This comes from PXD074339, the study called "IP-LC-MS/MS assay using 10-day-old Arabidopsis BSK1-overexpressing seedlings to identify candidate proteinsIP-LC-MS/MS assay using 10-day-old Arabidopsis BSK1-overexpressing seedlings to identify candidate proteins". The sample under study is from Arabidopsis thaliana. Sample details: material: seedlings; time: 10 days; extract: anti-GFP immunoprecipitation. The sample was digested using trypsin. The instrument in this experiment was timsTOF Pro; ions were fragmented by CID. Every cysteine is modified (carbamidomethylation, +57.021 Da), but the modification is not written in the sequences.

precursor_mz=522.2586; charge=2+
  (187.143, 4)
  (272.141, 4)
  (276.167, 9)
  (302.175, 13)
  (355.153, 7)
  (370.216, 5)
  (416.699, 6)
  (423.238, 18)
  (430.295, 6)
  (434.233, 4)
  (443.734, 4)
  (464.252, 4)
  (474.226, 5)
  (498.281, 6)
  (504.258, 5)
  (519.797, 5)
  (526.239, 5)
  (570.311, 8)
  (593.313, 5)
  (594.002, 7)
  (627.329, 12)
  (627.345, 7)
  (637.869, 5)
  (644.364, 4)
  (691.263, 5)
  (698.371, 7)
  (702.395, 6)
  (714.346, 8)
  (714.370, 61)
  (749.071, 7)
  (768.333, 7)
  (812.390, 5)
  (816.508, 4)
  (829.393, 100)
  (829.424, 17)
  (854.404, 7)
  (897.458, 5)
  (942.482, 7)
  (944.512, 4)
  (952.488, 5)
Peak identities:
276.167 y2 +TR
423.238 y3 +F
570.311 y4 +F
627.329 y5 +G
714.346 y6 +S
829.393 y7 +D
942.482 y8 +L
474.226 b5
187.143 a2
302.175 a3
Ranked matches:
1. TLDSGFFTR	99%
Modified residues: none | Calculated mass: 1042.5084 Da | Precursor mass error: -5.5 ppm | Matched intensity: 44% | Backbone bonds with an ion: 7 of 8 | Residues whose order the peaks leave open: T8-R9